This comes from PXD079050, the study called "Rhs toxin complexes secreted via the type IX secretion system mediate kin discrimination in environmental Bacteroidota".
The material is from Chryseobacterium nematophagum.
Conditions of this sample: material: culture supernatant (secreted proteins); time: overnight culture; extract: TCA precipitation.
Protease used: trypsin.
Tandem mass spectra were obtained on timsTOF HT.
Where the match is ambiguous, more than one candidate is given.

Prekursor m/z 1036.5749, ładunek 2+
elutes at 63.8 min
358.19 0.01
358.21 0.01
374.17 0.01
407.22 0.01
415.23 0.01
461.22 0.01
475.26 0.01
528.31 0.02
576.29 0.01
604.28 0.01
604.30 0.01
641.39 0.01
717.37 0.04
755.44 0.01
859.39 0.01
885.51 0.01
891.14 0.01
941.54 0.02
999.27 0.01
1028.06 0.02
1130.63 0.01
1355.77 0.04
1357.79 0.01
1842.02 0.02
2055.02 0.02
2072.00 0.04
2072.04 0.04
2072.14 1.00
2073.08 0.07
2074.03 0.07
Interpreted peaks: 358.21 is y4, 415.23 is y5, 528.31 is y6, 576.29 is a5, 604.28 is b5, 717.37 is b6, 755.44 is y9, 1028.06 is p-NH3++, 1130.63 is y12, 1355.77 is y14, 1842.02 is y18, 2072.14 is p
Assignment: MVLMEIPKDFIGAVIGPGGK [90%]
Formula: C95H158N22O25S2 | Precursor error: +6.9 ppm | Explained intensity: 75% | Cleavages seen: 8 of 19 | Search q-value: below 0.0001 | Protein: Polyribonucleotide nucleotidyltransferase (pnp, A0A3M7TIS5) | Location: 563-582 | Measured neutral mass: 2071.135 Da | Stretches of unproven order: M1-V2, L3-E5, P7-K8, D9-I11, G12-V14, P17-K20